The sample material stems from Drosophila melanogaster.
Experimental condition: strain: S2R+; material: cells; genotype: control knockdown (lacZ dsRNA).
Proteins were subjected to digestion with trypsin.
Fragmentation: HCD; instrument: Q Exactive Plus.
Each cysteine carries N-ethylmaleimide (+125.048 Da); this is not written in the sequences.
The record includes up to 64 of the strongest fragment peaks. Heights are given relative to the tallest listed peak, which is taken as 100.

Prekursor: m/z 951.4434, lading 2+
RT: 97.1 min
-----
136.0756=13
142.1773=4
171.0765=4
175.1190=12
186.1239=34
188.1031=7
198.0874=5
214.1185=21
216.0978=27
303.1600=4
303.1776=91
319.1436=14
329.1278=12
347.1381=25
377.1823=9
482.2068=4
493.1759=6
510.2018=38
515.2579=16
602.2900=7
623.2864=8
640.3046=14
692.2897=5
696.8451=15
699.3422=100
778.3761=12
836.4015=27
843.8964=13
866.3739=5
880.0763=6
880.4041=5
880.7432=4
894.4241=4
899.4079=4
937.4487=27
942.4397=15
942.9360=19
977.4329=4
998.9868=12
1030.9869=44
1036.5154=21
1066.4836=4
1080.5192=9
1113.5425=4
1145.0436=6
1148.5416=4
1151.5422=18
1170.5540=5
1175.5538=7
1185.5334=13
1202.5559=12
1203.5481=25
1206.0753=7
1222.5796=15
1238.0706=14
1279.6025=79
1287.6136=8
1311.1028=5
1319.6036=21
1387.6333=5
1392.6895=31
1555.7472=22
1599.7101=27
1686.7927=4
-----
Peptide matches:
  NTMYIGADVTHPSPDQR (prob. 0.99)
Mods: none
Molecular formula: C80H124N24O28S
Theoretical neutral mass: 1900.8738 Da
Mass error: -0.8 ppm
Share of listed intensity explained: 76%
Bonds covered: 15 of 16
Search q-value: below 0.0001
Order not shown by the fragments: P14-D15
Assigned peaks: 699.3422 y6; 303.1776 y2; 1279.6025 y12; 510.2018 b4; 1392.6895 y13; 1599.7101 b15; 937.4487 y8; 216.0978 b2; 836.4015 y7; 347.1381 b3; 1203.5481 b11; 1555.7472 y14; 1036.5154 y9; 942.9360 p-NH3²⁺; 1151.5422 y10; 515.2579 y4; 1222.5796 y11; 942.4397 p-H2O²⁺; 696.8451 y13²⁺; 640.3046 y12²⁺; 319.1436 a3; 843.8964 y15²⁺; 1185.5334 b11-H2O; 136.0756 Imm-Y; 175.1190 y1; 778.3761 y14²⁺; 329.1278 b3-H2O; 623.2864 b5; 1175.5538 a11; 188.1031 a2; 602.2900 y5; 493.1759 b4-NH3; 1387.6333 b13; 198.0874 b2-H2O; 866.3739 b8; 1066.4836 b10; 1686.7927 y15; 894.4241 y16²⁺; 482.2068 a4